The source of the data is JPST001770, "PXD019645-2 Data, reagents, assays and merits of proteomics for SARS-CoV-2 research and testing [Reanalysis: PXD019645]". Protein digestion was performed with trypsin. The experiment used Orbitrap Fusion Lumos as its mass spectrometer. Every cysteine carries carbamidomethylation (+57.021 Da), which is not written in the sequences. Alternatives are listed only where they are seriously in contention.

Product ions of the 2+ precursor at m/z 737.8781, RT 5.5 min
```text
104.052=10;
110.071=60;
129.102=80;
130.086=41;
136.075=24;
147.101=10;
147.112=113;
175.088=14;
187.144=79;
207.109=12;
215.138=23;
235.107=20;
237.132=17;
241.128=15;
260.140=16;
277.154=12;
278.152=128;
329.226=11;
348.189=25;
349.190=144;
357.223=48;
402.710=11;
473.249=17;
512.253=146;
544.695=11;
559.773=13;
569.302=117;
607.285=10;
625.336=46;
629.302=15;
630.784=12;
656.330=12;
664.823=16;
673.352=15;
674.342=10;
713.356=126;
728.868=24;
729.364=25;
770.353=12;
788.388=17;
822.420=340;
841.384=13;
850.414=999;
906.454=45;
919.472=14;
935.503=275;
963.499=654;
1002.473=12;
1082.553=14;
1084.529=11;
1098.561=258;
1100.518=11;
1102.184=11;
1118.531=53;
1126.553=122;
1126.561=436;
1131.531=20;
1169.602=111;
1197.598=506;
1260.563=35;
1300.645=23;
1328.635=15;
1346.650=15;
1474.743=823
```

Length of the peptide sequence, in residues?
13 residues long.

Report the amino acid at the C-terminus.
Lysine (K)

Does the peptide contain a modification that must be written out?
No, none.

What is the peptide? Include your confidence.
1. VTRPDSGHLYAMK, 99%

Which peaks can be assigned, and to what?
147.112  y1
278.152  y2
349.190  y3
512.253  y4
625.336  y5
906.454  y8
1118.531  y10
559.773  y10^2+
357.223  b3
569.302  b5
656.330  b6
713.356  b7
850.414  b8
963.499  b9
1126.561  b10
1197.598  b11
1328.635  b12
664.823  b12^2+
129.102  y1-H2O
130.086  y1-NH3
260.140  y2-H2O
1100.518  y10-H2O
629.302  y11-NH3^2+
473.249  b9-H2O^2+
329.226  a3
822.420  a8
935.503  a9
1098.561  a10
1169.602  a11
1300.645  a12
728.868  precursor-H2O^2+
729.364  precursor-NH3^2+
1474.743  precursor
235.107  YA internal
277.154  LY internal
348.189  LYA internal
607.285  PDSGHL internal
104.052  imm M
110.071  imm H
136.075  imm Y

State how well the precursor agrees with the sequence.
m/z calculated: 737.8772. Resulting error: +1.2 ppm.

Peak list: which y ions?
y1, y2, y3, y4, y5, y8 and y10.

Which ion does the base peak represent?
Peak m/z 850.414 -> b8: the first 8 residues (VTRPDSGH), charge 1+.

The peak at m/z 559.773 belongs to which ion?
m/z 559.773 is labelled y10^2+, which refers to the last 10 residues (PDSGHLYAMK), charge 2+.